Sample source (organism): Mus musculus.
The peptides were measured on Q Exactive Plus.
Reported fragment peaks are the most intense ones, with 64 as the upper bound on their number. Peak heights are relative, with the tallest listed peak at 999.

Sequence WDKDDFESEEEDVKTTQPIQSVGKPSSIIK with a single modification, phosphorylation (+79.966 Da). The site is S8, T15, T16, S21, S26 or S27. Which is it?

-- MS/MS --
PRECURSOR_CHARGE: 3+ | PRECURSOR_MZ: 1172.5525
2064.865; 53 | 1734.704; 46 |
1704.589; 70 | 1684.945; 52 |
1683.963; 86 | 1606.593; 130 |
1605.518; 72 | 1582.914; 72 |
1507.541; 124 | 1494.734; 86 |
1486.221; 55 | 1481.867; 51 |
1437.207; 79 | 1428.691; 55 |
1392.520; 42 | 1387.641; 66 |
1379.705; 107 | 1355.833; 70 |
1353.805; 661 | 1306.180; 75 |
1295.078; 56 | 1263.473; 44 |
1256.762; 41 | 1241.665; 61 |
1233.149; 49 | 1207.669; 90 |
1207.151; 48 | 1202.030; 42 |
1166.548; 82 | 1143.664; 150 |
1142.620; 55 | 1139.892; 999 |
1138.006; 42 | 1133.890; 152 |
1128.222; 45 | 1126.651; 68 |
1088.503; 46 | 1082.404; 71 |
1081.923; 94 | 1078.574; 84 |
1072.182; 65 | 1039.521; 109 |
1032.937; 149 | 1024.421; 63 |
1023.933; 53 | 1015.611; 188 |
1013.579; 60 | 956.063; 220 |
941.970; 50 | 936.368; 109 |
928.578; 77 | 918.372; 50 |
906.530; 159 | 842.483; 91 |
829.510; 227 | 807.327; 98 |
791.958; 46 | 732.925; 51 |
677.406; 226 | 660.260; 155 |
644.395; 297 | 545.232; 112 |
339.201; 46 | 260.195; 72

Compatible with y16^2 at 842.483, y17^2 at 906.530 and y18^2 at 956.063: S8. Not compatible: T15. Supporting ion data: y16^2 at 842.483, y17^2 at 906.530 and y18^2 at 956.063. Fit: S8, not T16. Compatible with y13^2 at 677.406, y18^2 at 956.063 and y13 at 1353.805: S8. Not compatible: S21. The answer is S8, corresponding to WDKDDFES(ph)EEEDVKTTQPIQSVGKPSSIIK.

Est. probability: 99%
Annotated peaks:
- p-H3PO4^3, 1139.89
- y13, 1353.81
- y6, 644.40
- y8, 829.51
- y13^2, 677.41
- y18^2, 956.06
- y10, 1015.61
- y17^2, 906.53
- b5, 660.26
- y11, 1143.66
- b17-H3PO4^2, 1032.94
- b12-H3PO4, 1507.54
- b4, 545.23
- b7, 936.37
- y25-H3PO4^2, 1379.71
- b6, 807.33
- b17^2, 1081.92
- y16^2, 842.48
- y16, 1683.96
- y27-H3PO4^2, 1494.73
- p-H2O^3, 1166.55
- y26-H3PO4^2, 1437.21
- y9, 928.58
- y24-H3PO4^2, 1306.18
- y15, 1582.91
- y2, 260.20
- b12, 1605.52
- b13, 1704.59
- y11-NH3, 1126.65
- b24-H3PO4^2, 1387.64
- y28^3, 1072.18
- y19^2, 1013.58
- b22-H3PO4^2, 1295.08
- y21^2, 1142.62
- y25^2, 1428.69
- b17-H3PO4, 2064.87
- y16+i, 1684.95
- y14, 1481.87
- y14-NH3^2, 732.93
- internal QPI, 339.20
- b14-H3PO4, 1734.70
- y15^2, 791.96
- b10-H3PO4, 1263.47
- b19-H3PO4^2, 1138.01
- b11-H3PO4, 1392.52
- b20-H3PO4^2, 1202.03
- y12, 1256.76